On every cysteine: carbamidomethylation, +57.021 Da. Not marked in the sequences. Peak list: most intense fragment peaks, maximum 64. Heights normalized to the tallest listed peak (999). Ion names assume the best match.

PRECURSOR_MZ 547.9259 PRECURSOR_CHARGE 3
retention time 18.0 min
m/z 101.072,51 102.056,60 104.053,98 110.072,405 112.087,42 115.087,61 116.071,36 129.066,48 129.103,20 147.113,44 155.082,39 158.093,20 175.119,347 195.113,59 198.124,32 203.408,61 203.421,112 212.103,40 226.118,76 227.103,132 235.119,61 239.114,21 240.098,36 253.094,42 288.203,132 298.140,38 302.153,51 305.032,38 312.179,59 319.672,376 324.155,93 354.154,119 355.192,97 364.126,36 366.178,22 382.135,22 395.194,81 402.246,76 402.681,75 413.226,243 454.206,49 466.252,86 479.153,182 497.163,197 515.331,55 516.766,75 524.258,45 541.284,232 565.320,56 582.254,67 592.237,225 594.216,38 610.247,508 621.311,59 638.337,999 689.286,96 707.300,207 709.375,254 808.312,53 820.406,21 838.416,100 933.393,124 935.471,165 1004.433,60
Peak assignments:
638.337  y5+
610.247  b5+
110.072  Imm-H
319.672  y5++
175.119  y1+
709.375  y6+
413.226  y3+
541.284  y4+
592.237  b5-H2O+
707.300  b6+
497.163  b4+
479.153  b4-H2O+
935.471  y8+
227.103  int PE
933.393  b8+
354.154  b6++
838.416  y7+
355.192  y6++
689.286  b6-H2O+
324.155  int PPE
395.194  int PPEA
226.118  int PQ
516.766  y9++
402.681  b7++
582.254  a5+
1004.433  b9+
102.056  a1+
312.179  y2+
621.311  y5-NH3+
195.113  int PP
101.072  Imm-Q
524.258  y4-NH3+
253.094  int DH
112.087  Imm-R-NH3
298.140  int PEA
364.126  b3-H2O+
198.124  int PQ-CO
382.135  b3+
366.178  int HDL
239.114  int TH
820.406  y7-H2O+
158.093  y1-NH3+
Call: EDHDLPPEAPQTHR
ID confidence: very high, 99%
Modified residues: none
Molecular formula: C69H104N22O25
Monoisotopic mass: 1640.7543 Da
Error: +1.0 ppm
Intensity explained: 83%
Backbone bonds with an ion: 11 of 13
Protein: Autism susceptibility gene 2 protein (AUTS2, Q8WXX7)
Taxon: Homo sapiens
Stretches of unproven order: E1-H3

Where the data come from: Biological source: Homo sapiens. Recorded for this sample: strain: U2OS; material: cells; method: Q Exactive HF. Digestion of the proteins employed trypsin. Which fragmentation method? HCD.